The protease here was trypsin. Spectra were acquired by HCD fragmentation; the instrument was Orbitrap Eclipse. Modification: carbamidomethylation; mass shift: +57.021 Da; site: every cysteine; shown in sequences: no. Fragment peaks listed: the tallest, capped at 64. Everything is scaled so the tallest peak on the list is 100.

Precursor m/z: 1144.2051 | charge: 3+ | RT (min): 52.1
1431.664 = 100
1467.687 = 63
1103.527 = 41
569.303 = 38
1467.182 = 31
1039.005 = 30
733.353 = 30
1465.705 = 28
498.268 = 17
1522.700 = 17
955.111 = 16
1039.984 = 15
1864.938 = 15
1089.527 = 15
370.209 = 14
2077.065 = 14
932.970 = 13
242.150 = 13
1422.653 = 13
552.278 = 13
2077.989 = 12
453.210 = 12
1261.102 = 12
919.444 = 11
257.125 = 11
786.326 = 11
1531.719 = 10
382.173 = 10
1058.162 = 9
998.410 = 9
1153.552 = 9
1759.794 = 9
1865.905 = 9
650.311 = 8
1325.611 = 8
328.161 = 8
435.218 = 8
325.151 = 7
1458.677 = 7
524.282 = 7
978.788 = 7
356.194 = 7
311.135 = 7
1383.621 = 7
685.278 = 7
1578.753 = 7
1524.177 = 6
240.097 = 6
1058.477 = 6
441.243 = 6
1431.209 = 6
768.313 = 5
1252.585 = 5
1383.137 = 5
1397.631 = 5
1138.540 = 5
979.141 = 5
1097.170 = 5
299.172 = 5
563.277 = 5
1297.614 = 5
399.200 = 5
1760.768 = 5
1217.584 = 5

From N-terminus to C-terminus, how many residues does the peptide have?
35 residues in total.

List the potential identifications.
AAVQQAPDESQQTPDGTQLPAGHPSPTASQGSGSK
Confidence: confident, 99%

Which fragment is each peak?
1431.664 (y29^2); 1467.687 (y30^2 isotope); 1103.527 (y12); 569.303 (b6); 1467.182 (y30^2); 1039.005 (y22^2); 733.353 (y16^2); 1465.705 (y16); 498.268 (b5); 1522.700 (y31-NH3^2); 1864.938 (y20); 1089.527 (y23^2); 370.209 (b4); 932.970 (y20^2); 242.150 (b3); 1422.653 (y29-H2O^2); 552.278 (y12^2); 1261.102 (y26^2); 919.444 (y10); 257.125 (int. QQ); 1153.552 (y24^2); 650.311 (y7); 1325.611 (y27^2); 328.161 (int. QQA); 435.218 (y5); 1458.677 (y30-NH3^2); 356.194 (int. VQQ); 685.278 (int. PDESQQ); 1252.585 (y26-NH3^2); 1383.137 (y28^2); 1138.540 (prec-NH3^3); 299.172 (int. AVQ); 563.277 (y6); 1297.614 (y14); 1217.584 (y25^2)

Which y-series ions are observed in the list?
y5, y6, y7, y10, y12, y14, y16, y20, y22, y23, y24, y25, y26, y27, y28, y29 and y30.

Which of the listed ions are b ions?
b3, b4, b5 and b6.

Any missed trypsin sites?
There are none.

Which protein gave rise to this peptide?
5-aminolevulinate synthase (Alas1, A0A8C2LBK4), residues 73 to 107; number of other genes with the same peptide: 1.